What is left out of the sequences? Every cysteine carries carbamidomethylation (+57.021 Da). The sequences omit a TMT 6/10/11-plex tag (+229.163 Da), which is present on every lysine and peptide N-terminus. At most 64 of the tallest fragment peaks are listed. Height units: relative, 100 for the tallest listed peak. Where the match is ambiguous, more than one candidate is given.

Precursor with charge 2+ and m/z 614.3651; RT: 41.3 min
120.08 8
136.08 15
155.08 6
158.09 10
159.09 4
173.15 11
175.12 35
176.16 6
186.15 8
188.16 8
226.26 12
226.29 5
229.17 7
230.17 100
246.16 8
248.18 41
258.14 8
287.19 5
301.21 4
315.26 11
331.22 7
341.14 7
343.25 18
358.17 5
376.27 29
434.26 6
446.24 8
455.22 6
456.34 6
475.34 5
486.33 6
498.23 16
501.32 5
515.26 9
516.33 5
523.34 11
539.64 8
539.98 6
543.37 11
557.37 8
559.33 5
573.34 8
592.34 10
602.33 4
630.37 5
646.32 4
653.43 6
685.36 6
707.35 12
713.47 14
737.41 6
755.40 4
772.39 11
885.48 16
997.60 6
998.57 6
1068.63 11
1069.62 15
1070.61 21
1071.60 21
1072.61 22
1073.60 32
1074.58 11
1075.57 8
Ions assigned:
y1-NH3 158.09
y1 175.12
whole tag 230.17
internal SAV 258.14
a1 315.26
internal PGGE 341.14
b1 343.25
b2 456.34
y5-NH3 498.23
y5 515.26
b3 543.37
y7 685.36
b5 713.47
y8 772.39
y9 885.48
Leading candidate: LLSAVPGGER [0.98]
Modifications: only the fixed ones
Precursor error: -2.4 ppm
Bonds covered: 5 of 9
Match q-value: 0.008
Source protein: IQ motif and SEC7 domain-containing protein 2 (IQSEC2, Q5JU85)
Organism: Homo sapiens
Observed mass: 1226.716 Da

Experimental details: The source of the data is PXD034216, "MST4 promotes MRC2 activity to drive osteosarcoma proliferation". Organism(s): Homo sapiens. Conditions of this sample: strain: SaOS-2; material: osteosarcoma cells; tmt mix: MST4 overexpression and empty vector control, three replicates each. The peptides result from digestion with trypsin. Fragmentation by HCD; spectra measured on Orbitrap Fusion.